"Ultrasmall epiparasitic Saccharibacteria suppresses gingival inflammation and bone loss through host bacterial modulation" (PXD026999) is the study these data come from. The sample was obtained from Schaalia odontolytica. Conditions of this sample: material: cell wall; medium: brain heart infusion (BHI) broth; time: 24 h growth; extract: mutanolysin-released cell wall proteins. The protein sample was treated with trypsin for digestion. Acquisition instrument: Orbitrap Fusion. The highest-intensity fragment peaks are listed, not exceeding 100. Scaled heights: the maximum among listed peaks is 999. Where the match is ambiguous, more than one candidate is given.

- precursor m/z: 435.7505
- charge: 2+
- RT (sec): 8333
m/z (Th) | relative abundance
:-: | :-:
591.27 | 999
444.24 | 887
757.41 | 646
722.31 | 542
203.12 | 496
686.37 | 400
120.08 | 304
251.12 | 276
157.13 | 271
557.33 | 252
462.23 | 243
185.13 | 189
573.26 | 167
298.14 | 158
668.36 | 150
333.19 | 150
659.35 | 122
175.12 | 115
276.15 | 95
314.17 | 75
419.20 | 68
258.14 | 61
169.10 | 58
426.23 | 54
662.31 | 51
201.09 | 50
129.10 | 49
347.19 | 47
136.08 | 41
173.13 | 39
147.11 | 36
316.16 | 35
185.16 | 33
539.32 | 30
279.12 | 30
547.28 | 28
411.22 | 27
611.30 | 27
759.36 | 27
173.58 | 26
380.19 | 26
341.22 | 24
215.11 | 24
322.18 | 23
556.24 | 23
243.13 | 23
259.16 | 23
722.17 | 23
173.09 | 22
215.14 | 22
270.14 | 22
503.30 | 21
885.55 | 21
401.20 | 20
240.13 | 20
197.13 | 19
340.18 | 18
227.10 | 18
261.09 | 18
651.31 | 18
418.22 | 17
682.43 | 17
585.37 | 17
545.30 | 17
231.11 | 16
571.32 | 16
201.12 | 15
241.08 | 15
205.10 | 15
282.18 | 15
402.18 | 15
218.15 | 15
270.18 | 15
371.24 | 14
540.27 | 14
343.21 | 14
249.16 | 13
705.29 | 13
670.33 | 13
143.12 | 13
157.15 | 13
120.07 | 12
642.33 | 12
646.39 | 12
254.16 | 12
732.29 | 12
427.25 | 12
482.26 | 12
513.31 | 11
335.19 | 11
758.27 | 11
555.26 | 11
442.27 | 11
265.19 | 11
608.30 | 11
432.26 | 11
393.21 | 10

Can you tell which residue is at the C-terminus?
Residue: lysine (K).

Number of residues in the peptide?
Peptide length = 8 residues.

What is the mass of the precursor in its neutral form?
Taking the proton mass 1.00728 off the m/z and then multiplying by 2 gives 869.486 Da.

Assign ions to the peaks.
129.10 = y1-18, 147.11 = y1, 157.13 = a2, 185.13 = b2, 258.14 = y2-18, 276.15 = y2, 282.18 = internal LPA, 298.14 = internal PAE, 314.17 = b3, 322.18 = internal ELP-18, 340.18 = internal ELP, 347.19 = y3, 411.22 = internal AELP, 426.23 = y4-18, 444.24 = y4, 539.32 = y5-18, 557.33 = y5, 668.36 = y6-18, 686.37 = y6, 757.41 = y7

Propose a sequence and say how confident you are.
LAELPAEK (99%)

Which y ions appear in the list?
y1, y2, y3, y4, y5, y6 and y7.

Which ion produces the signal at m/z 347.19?
The ion at m/z 347.19 is y3, corresponding to the last 3 residues (AEK), charge 1+.